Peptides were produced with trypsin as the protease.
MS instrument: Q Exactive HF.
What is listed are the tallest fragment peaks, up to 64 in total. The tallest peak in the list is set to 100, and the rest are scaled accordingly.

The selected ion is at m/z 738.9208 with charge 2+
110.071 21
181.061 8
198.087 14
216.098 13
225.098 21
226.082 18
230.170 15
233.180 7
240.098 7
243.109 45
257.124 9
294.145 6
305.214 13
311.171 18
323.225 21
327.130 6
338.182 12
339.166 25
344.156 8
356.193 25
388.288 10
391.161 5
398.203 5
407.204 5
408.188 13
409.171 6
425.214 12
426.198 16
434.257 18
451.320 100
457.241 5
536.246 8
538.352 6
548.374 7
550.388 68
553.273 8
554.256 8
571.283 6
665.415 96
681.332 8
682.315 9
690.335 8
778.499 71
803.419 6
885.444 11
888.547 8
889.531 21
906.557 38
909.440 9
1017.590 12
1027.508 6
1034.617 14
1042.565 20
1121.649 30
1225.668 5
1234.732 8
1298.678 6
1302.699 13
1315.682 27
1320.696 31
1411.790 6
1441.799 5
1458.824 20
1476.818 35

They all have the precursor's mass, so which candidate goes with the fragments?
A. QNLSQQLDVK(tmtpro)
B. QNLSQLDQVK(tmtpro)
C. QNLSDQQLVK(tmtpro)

A fits best. Matched b and y ions stand at 11 for A, 9 for B and 7 for C.

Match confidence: 99%
Fragment ions: 198.087 int. SQ-18; 216.098 int. SQ; 225.098 b2-18; 226.082 b2-17; 243.109 b2; 257.124 int. QQ; 305.214 whole tag; 338.182 b3-18; 339.166 b3-17; 344.156 int. SQQ; 356.193 b3; 425.214 b4-18; 426.198 b4-17; 451.320 y1; 457.241 int. LSQQ; 550.388 y2; 553.273 b5-18; 554.256 b5-17; 571.283 b5; 665.415 y3; 681.332 b6-18; 682.315 b6-17; 778.499 y4; 888.547 y5-18; 889.531 y5-17; 906.557 y5; 909.440 b8-18; 1017.590 y6-17; 1034.617 y6; 1121.649 y7; 1234.732 y8